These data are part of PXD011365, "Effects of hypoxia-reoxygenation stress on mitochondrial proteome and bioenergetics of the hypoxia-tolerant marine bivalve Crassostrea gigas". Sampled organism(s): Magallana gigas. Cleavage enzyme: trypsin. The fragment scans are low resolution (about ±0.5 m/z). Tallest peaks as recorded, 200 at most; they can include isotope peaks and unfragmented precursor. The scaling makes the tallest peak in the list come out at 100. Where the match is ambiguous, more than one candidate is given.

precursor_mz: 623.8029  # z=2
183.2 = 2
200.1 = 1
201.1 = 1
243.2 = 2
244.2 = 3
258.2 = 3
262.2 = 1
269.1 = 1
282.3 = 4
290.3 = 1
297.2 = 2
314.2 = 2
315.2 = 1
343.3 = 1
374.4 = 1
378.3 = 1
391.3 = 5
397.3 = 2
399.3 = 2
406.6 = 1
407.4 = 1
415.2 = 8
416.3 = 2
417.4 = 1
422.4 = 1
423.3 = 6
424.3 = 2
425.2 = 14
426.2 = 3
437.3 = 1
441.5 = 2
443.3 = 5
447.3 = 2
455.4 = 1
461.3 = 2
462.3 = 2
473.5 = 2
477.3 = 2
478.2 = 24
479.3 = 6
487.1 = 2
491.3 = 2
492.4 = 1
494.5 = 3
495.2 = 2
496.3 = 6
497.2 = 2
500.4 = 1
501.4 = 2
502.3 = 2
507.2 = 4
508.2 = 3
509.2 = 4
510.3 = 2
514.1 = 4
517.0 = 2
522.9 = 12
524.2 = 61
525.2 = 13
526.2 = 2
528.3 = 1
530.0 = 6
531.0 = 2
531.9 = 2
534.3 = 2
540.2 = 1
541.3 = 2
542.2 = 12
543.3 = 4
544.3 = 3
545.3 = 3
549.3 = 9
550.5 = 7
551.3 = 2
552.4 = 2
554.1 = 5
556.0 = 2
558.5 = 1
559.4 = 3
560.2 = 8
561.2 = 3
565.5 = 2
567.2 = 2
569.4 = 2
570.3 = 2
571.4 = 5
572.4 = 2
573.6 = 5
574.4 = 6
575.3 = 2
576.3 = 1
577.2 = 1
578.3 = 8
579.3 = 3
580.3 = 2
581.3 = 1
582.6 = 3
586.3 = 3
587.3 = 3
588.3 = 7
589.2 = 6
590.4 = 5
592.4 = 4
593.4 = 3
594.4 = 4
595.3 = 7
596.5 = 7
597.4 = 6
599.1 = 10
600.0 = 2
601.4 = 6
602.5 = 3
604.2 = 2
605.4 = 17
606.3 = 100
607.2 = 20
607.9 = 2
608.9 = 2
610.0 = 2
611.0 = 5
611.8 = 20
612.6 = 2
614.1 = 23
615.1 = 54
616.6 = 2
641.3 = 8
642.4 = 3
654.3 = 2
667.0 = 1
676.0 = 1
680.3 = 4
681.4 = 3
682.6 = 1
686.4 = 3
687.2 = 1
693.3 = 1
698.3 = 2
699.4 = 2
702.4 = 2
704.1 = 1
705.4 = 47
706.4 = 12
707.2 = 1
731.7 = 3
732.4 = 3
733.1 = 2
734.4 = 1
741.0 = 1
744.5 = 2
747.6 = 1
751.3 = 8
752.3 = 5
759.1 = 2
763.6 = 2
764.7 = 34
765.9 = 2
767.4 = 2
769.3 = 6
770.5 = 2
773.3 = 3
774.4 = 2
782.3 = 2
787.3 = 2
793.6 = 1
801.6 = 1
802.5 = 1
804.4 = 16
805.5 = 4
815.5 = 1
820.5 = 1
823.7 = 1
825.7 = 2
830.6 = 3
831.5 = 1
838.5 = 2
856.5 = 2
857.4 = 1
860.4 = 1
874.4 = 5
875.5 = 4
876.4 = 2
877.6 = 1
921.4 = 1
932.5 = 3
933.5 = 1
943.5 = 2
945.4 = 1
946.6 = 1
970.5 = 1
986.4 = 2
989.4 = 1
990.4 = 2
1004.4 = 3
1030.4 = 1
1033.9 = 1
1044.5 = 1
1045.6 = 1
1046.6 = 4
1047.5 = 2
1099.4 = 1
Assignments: y3 +TDR at 391.3 | y4 +S at 478.2 | y5 +A at 549.3 | y6 +G at 606.3 | y7 +V at 705.4 | y8 +V at 804.4 | y9 +Q at 932.5 | y11 +GG at 1046.6 | b5 at 443.3 | b6 +V at 542.2 | b7 +V at 641.3 | b9 +GA at 769.3 | y6-H2O at 588.3 | b4-H2O at 297.2 | b5-H2O at 425.2 | b8-H2O at 680.3 | b9-H2O at 751.3 | a5 at 415.2 | y11++ or b6-H2O at 524.2 | parent-H2O++ at 615.1 | y4 isotope at 479.3 | b6 isotope at 543.3 | y6 isotope at 607.2 | b7 isotope at 642.4 | y7 isotope at 706.4 | b9 isotope at 770.5 | y8 isotope at 805.5 | y9 isotope at 933.5 | y11 isotope at 1047.5
Assignment: EAGGQVVGASTDR
Match confidence: very strong
Mods: none | Elemental formula: C49H83N17O21 | Backbone bonds with an ion: 8 of 12 | Measured neutral mass: 1245.591 Da | Residues the ladder does not order: E1-A2, T11-R13